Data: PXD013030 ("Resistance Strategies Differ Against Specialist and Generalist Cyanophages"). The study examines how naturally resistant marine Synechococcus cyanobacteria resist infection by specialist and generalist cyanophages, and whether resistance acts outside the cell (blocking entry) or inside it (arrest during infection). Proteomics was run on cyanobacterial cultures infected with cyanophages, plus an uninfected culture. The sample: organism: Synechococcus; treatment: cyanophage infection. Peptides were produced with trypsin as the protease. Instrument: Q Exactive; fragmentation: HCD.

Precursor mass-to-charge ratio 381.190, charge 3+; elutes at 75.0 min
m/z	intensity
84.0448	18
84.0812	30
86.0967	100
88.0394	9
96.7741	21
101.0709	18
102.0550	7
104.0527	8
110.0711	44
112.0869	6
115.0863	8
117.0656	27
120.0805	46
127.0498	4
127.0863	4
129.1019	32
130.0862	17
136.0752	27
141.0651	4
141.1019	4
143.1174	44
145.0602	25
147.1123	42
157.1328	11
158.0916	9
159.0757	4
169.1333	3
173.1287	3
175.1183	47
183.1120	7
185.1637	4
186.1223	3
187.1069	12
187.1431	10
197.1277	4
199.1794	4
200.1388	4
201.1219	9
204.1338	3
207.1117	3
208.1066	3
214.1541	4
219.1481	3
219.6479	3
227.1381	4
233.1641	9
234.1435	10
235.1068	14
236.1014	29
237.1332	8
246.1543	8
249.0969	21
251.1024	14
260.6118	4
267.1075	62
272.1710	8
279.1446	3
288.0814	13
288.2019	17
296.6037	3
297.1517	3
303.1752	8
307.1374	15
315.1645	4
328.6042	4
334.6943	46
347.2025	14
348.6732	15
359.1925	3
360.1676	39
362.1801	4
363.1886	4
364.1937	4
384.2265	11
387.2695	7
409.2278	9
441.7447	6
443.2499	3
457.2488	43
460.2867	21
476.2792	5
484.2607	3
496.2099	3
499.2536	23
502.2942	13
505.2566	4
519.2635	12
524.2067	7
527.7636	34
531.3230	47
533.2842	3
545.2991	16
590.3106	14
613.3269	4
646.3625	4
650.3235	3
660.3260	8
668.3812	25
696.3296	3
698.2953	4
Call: SGDDVHALTAR - 0.99
Formula: C46H76N16O18
Calculated monoisotopic mass: 1140.5523 Da
Matched intensity: 36%
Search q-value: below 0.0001
Observed mass: 1140.548 Da
Residues whose order the peaks leave open: none
Peak labels: 86.10 is imm L/I, 88.04 is imm D, 110.07 is imm H, 112.09 is imm R-NH3, 117.07 is a2, 127.05 is b2-H2O, 145.06 is b2, 158.09 is y1-NH3, 175.12 is y1, 246.15 is y2, 288.08 is GDD internal, 334.69 is y6(2+), 347.20 is y3, 384.23 is y7(2+), 441.74 is y8(2+), 460.29 is y4, 499.25 is y9(2+), 527.76 is y10(2+), 531.32 is y5, 668.38 is y6